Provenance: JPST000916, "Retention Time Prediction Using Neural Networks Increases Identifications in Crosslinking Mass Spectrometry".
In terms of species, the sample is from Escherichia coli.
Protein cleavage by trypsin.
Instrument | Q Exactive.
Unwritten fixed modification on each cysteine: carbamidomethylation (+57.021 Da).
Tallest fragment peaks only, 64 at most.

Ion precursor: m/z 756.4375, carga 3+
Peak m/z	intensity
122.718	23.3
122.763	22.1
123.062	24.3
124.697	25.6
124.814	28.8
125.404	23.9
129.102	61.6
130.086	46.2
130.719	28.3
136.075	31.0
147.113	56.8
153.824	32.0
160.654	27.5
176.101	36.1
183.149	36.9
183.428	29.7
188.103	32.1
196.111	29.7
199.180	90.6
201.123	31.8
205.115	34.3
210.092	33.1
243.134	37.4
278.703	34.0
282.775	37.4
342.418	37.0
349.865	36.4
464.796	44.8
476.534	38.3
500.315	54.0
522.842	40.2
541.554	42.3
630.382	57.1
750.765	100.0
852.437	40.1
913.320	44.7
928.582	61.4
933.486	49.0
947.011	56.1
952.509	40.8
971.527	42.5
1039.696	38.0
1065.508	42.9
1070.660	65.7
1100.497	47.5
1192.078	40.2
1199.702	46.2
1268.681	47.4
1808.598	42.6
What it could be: {"QSLDNVKAIVEAAGLKVGDIVK": "90%"}
Modified residues: none | Theoretical neutral mass: 2266.2896 Da | Precursor error: +0.5 ppm | Intensity explained: 35% | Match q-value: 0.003 | Source protein: 2-iminobutanoate/2-iminopropanoate deaminase (ridA, P0AF93) | Protein positions: 52-73 | Protein's organism: Escherichia coli | Precursor neutral mass: 2266.291 Da | Order taken from the database: Q1-V10, G14-K16, V17-V21
Assigned peaks:
750.765	parent-NH3^3
1070.660	y11
129.102	y1-H2O
928.582	y9
630.382	y6
147.113	y1
500.315	y10^2
1268.681	b12
130.086	y1-NH3
1199.702	y12
464.796	y9^2
952.509	b9-NH3
188.103	a2